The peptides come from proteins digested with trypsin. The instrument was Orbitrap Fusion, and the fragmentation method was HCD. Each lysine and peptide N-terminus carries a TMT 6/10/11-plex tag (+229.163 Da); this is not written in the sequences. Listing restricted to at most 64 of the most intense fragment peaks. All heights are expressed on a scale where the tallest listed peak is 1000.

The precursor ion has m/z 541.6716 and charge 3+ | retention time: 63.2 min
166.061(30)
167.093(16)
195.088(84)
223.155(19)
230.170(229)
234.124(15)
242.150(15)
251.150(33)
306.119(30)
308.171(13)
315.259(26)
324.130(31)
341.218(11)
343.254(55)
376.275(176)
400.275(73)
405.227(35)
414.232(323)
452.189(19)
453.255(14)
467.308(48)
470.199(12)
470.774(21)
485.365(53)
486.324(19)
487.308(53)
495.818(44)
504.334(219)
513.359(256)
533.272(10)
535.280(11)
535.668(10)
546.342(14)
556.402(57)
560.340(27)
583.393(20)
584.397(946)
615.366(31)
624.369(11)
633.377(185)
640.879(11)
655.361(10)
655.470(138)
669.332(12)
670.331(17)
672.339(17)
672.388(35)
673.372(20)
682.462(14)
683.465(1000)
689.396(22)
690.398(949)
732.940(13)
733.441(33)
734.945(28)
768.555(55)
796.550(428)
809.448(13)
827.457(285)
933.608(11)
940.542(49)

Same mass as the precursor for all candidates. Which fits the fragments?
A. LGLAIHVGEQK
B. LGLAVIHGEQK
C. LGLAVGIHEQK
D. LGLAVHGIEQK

B. Ion types: b and y; matched: 14 for A, 20 for B, 14 for C and 14 for D.

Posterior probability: 0.99
Peak labels: internal HG-CO 167.093; internal HG 195.088; internal IH-CO 223.155; whole tag 230.170; internal GLA 242.150; internal IH 251.150; internal HGE-H2O 306.119; internal IHG 308.171; a1 315.259; internal HGE 324.130; internal GLAV 341.218; b1 343.254; y1 376.275; b2 400.275; y5-H2O 2+ 405.227; y5 2+ 414.232; internal HGEQ 452.189; b7 2+ 467.308; y6 2+ 470.774; a3 485.365; y2-H2O 486.324; y2-NH3 487.308; b8 2+ 495.818; y2 504.334; b3 513.359; prec-H2O 3+ 535.668; a4 556.402; b9 2+ 560.340; b4 584.397; y3-H2O 615.366; b10 2+ 624.369; y3 633.377; y10 2+ 640.879; a5 655.470; y4-H2O 672.388; y4-NH3 673.372; b5 683.465; y4 690.398; a6 768.555; b6 796.550; y5-H2O 809.448; y5 827.457; b7 933.608; y6 940.542